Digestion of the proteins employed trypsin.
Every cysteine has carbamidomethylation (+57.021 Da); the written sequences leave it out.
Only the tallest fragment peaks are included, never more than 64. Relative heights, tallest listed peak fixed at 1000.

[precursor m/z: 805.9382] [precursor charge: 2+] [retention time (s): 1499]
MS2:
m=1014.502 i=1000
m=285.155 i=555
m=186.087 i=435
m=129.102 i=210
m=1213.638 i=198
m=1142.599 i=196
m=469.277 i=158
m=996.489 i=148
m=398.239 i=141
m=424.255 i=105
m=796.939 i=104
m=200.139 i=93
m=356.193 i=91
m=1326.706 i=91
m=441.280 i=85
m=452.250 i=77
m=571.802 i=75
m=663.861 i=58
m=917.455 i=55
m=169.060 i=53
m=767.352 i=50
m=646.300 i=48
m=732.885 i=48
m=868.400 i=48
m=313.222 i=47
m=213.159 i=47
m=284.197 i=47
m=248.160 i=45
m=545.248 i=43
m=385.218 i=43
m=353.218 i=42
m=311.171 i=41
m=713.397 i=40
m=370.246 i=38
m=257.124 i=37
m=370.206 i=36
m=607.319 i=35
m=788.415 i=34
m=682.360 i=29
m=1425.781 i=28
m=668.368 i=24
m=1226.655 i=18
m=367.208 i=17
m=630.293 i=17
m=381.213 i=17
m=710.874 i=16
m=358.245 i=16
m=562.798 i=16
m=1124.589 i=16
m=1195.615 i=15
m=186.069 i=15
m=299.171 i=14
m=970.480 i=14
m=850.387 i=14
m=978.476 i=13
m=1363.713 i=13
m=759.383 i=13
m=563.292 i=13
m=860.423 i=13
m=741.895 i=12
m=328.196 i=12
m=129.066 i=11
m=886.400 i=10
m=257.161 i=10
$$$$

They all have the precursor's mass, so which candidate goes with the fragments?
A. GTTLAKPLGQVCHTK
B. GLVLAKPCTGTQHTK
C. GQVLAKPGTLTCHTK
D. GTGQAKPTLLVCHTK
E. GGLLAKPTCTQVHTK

Pick C, GQVLAKPGTLTCHTK. b and y ions matched: 7 for A, 6 for B, 24 for C, 7 for D and 7 for E.

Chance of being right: 0.99
Assigned peaks: 248.160 = y2, 385.218 = y3, 545.248 = y4, 646.300 = y5, 759.383 = y6, 860.423 = y7, 917.455 = y8, 1014.502 = y9, 1142.599 = y10, 571.802 = y10++, 1213.638 = y11, 607.319 = y11++, 1326.706 = y12, 663.861 = y12++, 1425.781 = y13, 713.397 = y13++, 186.087 = b2, 285.155 = b3, 398.239 = b4, 469.277 = b5, 1226.655 = b12, 1363.713 = b13, 682.360 = b13++, 732.885 = b14++, 129.102 = y1-H2O, 367.208 = y3-H2O, 996.489 = y9-H2O, 1124.589 = y10-H2O, 562.798 = y10-H2O++, 563.292 = y10-NH3++, 1195.615 = y11-H2O, 169.060 = b2-NH3, 381.213 = b4-NH3, 452.250 = b5-NH3, 257.161 = a3, 370.246 = a4, 441.280 = a5, 796.939 = precursor-H2O++, 200.139 = internal AK, 213.159 = internal VL, 284.197 = internal VLA, 313.222 = internal LAK, 630.293 = internal PGTLTC